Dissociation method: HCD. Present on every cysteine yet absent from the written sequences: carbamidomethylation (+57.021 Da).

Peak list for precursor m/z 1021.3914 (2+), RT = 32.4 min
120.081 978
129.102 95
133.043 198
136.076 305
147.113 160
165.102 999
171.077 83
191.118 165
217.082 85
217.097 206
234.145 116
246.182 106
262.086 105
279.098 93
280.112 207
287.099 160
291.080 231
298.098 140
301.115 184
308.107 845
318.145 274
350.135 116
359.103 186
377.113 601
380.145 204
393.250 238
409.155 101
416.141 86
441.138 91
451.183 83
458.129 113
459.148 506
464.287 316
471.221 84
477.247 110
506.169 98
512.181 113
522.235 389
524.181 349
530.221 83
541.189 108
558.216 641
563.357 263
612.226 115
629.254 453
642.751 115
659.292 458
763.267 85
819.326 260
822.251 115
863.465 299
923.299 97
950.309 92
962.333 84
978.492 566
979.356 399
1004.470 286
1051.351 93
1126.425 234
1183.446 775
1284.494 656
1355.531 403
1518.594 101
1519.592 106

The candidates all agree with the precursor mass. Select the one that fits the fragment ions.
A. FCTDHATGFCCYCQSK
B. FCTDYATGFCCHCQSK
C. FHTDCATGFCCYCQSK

B

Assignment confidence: confident
Ion assignments: 120.08 -> Imm-F, 129.10 -> y1-18, 133.04 -> Imm-C(cam), 136.08 -> Imm-Y, 147.11 -> y1, 217.08 -> TD internal, 234.15 -> y2, 262.09 -> CT internal, 279.10 -> DY internal, 280.11 -> a2, 298.10 -> CH internal, 308.11 -> b2, 350.14 -> DYA internal, 359.10 -> CTD-18 internal, 377.11 -> CTD internal, 380.15 -> TDY internal, 409.16 -> b3, 451.18 -> TDYA internal, 458.13 -> CCH internal, 506.17 -> b4-18, 522.24 -> y4, 524.18 -> b4, 642.75 -> y10^2+, 659.29 -> y5, 819.33 -> y6, 962.33 -> y7-17, 979.36 -> y7, 1126.43 -> y8, 1183.45 -> y9, 1284.49 -> y10, 1355.53 -> y11, 1518.59 -> y12, 1519.59 -> y12 13C